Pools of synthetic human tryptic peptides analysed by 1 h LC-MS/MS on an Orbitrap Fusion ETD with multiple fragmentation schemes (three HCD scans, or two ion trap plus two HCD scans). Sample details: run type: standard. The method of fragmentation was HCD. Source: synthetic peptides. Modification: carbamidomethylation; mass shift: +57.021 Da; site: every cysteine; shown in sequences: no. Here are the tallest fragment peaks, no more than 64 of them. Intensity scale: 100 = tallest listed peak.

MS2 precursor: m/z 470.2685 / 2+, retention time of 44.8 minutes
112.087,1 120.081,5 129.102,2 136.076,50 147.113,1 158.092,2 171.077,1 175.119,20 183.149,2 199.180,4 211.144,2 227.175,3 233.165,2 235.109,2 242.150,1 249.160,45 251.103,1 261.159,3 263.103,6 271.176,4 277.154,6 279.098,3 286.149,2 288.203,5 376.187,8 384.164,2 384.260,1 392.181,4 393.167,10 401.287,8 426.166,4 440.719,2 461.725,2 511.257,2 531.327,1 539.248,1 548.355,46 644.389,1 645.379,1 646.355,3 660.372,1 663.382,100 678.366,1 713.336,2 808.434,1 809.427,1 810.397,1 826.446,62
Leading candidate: IYDFLIR (0.99)
Chemical formula: C46H70N10O11; Backbone bonds with an ion: 6 of 6; Residues the ladder does not order: none
Peak annotations: 112.087: immonium R-NH3 | 120.081: immonium F | 136.076: immonium Y | 158.092: y1-NH3 | 175.119: y1 | 199.180: int(LI-CO) | 227.175: int(LI) | 233.165: int(FL-CO) | 235.109: int(DF-CO) | 249.160: a2 | 251.103: int(YD-CO) | 261.159: int(FL) | 263.103: int(DF) | 271.176: y2-NH3 | 277.154: b2 | 279.098: int(YD) | 288.203: y2 | 376.187: int(DFL) | 384.260: y3-NH3 | 392.181: b3 | 401.287: y3 | 426.166: int(YDF) | 511.257: a4 | 531.327: y4-NH3 | 539.248: b4 | 548.355: y4 | 646.355: y5-NH3 | 663.382: y5 | 808.434: y6-H2O | 826.446: y6